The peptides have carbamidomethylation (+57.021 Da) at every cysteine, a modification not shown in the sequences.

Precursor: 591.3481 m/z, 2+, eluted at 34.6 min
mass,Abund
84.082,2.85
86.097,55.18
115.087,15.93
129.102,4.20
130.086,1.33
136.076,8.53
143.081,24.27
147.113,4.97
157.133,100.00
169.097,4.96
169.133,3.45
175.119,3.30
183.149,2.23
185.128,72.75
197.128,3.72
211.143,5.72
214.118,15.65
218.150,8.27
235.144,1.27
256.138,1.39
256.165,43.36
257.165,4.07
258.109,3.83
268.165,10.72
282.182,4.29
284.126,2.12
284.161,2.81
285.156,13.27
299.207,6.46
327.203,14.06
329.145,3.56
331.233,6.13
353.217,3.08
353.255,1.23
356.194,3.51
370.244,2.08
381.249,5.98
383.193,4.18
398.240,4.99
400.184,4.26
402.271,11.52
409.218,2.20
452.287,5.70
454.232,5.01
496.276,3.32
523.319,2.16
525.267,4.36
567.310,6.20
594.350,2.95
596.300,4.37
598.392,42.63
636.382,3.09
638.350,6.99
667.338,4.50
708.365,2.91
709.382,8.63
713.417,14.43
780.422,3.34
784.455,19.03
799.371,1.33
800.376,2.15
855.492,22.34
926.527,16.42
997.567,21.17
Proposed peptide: AIAAAADPVALAK
Estimated confidence: near certain
Elemental formula: C53H92N14O16 | Matched intensity: 84% | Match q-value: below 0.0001 | Source protein: Chromosome-partitioning protein ParB (parB, B8GW30) | Position in protein: 205-217 | Species: Caulobacter vibrioides | Observed mass: 1180.682 Da | Stretches of unproven order: A1-I2, P8-V9
Assignments: {"147.11": "y1", "218.15": "y2", "331.23": "y3", "402.27": "y4", "598.39": "y6", "713.42": "y7", "784.46": "y8", "855.49": "y9", "926.53": "y10", "997.57": "y11", "185.13": "b2", "256.17": "b3", "327.20": "b4", "398.24": "b5", "780.42": "b9", "129.10": "y1-H2O", "130.09": "y1-NH3", "157.13": "a2", "299.21": "a4", "370.24": "a5", "115.09": "int AA-CO", "143.08": "int AA", "169.13": "int PV-CO", "197.13": "int PV", "214.12": "int AAA", "258.11": "int AAD", "268.17": "int PVA", "284.13": "int ADP", "285.16": "int AAAA", "329.15": "int AAAD", "381.25": "int PVAL", "383.19": "int ADPV", "452.29": "int PVALA", "84.08": "Imm-K-NH3", "86.10": "Imm-L/I"}

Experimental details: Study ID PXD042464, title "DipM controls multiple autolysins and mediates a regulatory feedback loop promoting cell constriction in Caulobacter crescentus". The sample under study is from Caulobacter vibrioides. Recorded for this sample: strain: NA1000 derivative; material: cells; extract: anti-FLAG co-immunoprecipitation after formaldehyde crosslinking. The peptides come from proteins digested with trypsin. Precursors were fragmented using HCD; instrument: Q Exactive Plus.